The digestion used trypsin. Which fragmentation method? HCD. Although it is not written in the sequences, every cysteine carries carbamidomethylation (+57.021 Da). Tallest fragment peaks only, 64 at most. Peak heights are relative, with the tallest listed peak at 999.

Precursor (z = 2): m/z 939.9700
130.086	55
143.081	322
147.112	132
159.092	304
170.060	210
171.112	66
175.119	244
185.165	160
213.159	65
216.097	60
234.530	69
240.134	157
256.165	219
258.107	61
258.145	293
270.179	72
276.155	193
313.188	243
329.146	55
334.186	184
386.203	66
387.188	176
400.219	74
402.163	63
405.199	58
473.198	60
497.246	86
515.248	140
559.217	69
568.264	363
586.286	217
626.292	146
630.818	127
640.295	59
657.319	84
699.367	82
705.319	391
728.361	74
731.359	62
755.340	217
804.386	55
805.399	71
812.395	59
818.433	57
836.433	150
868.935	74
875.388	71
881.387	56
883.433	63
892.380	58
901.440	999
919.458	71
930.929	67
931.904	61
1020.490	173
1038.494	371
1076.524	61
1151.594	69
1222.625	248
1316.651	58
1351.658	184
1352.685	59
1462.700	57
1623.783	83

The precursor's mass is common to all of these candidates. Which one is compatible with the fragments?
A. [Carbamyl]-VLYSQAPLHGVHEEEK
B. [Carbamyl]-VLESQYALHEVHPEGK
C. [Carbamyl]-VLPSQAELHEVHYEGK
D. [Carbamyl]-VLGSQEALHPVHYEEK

Candidate D, [Carbamyl]-VLGSQEALHPVHYEEK. Matched b and y ions stand at 8 for A, 6 for B, 6 for C and 20 for D.

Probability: 99%
Assigned peaks: y1-NH3 = 130.09 | b1 = 143.08 | y1 = 147.11 | internal LG = 171.11 | internal SQ = 216.10 | b2 = 256.17 | internal QE = 258.11 | y2-H2O = 258.15 | y2 = 276.16 | b3 = 313.19 | internal QEA = 329.15 | internal HPV = 334.19 | internal LGSQ = 386.20 | y3-H2O = 387.19 | b4 = 400.22 | internal GSQE = 402.16 | y3 = 405.20 | internal HYEE = 559.22 | y4 = 568.26 | internal PVHYE = 626.29 | b6-NH3 = 640.30 | b6 = 657.32 | y5 = 705.32 | b7 = 728.36 | y12-H2O(2+) = 731.36 | internal PVHYEE = 755.34 | y6 = 804.39 | y14(2+) = 812.40 | y15(2+) = 868.94 | y7-H2O = 883.43 | y7 = 901.44 | y8-H2O = 1020.49 | y8 = 1038.49 | y9 = 1151.59 | y10 = 1222.63 | y11 = 1351.66 | y12-NH3 = 1462.70 | y14 = 1623.78